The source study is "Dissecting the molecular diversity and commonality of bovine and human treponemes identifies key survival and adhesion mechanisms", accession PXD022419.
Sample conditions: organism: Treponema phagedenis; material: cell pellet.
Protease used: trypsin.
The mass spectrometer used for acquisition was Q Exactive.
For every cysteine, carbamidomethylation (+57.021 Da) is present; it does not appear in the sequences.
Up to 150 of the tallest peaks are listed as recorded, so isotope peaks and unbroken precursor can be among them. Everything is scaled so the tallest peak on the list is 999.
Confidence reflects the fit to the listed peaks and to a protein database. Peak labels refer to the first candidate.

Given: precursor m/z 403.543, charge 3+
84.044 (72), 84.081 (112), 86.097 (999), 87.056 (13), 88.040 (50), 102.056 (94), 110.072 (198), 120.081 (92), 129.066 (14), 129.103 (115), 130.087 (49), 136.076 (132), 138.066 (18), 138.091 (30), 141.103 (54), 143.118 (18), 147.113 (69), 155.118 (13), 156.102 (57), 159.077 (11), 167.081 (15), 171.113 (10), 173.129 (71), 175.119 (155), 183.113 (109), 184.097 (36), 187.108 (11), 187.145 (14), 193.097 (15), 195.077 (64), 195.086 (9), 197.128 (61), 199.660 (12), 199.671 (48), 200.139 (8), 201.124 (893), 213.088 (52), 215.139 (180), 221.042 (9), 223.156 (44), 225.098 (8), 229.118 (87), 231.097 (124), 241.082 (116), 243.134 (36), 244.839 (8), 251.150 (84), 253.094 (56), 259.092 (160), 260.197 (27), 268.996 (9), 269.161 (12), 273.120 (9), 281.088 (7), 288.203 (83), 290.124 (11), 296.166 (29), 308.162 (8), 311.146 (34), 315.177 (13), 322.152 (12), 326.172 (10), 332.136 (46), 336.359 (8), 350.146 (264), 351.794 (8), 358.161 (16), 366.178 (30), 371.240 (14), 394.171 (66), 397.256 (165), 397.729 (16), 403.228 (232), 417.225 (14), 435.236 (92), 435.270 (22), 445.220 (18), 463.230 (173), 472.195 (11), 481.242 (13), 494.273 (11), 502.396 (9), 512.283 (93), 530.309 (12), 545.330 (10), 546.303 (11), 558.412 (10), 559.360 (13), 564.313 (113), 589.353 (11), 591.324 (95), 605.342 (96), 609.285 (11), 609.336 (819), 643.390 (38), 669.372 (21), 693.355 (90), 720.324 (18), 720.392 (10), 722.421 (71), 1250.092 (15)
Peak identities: 147.113 (y1 +K), 260.197 (y2 +I), 397.256 (y3 +H), 512.283 (y4 +D), 609.336 (y5 +P), 722.421 (y6 +I), 229.118 (b2 +DL), 358.161 (b3 +E), 129.103 (y1-H2O), 130.087 (y1-NH3), 494.273 (y4-H2O), 591.324 (y5-H2O), 296.166 (y5-H2O^2), 88.040 (a1), 201.124 (a2), 213.088 (internal PD), 215.139 (internal LE-CO), 223.156 (internal HI-CO), 225.098 (internal DH-CO), 231.097 (internal EE-CO), 241.082 (internal EE-H2O), 243.134 (internal LE), 251.150 (internal HI), 253.094 (internal DH), 259.092 (internal EE), 326.172 (internal IPD), 350.146 (internal PDH), 366.178 (internal DHI), 463.230 (internal IPDH), 84.044 (immonium E-H2O), 84.081 (immonium K-NH3), 86.097 (immonium L/I), 102.056 (immonium E), 110.072 (immonium H)
Peptide call: DLEEIPDHIK 0.99
Chemical formula: C53H85N13O19 | Calculated mass: 1207.6085 Da | Matched intensity: 70% | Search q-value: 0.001 | From protein: Lon protease (lon, A0A0B7GSF2) | Measured neutral mass: 1207.607 Da | Order not shown by the fragments: D1-L2